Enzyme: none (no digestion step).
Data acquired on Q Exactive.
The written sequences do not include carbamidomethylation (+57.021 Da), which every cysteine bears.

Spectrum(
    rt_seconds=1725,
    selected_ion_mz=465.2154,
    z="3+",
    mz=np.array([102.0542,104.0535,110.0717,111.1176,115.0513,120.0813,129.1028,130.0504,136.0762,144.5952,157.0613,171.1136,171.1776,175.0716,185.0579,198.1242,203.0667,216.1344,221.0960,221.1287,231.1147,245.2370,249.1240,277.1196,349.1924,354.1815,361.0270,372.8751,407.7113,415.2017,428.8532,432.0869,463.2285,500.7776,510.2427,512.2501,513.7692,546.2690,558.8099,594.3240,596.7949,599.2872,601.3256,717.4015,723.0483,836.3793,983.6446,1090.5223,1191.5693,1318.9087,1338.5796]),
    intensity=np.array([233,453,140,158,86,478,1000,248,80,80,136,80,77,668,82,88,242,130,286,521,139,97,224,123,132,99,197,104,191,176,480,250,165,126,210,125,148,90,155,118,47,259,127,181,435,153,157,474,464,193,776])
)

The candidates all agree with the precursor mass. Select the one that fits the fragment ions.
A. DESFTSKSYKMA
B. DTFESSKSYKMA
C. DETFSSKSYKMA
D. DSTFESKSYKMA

D = DSTFESKSYKMA.

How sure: 99%
Peak identities: y2 +MA at 221.0960, y3 +K at 349.1924, y4 +Y at 512.2501, y5 +S at 599.2872, y7^2+ +SK at 407.7113, y9 +FE at 1090.5223, y10 +T at 1191.5693, b2 +DS at 203.0667, y8-H2O^2+ at 463.2285, b2-H2O at 185.0579, a2 at 175.0716, int(SYKM) at 510.2427, immonium E at 102.0542, immonium M at 104.0535, immonium F at 120.0813, immonium Y at 136.0762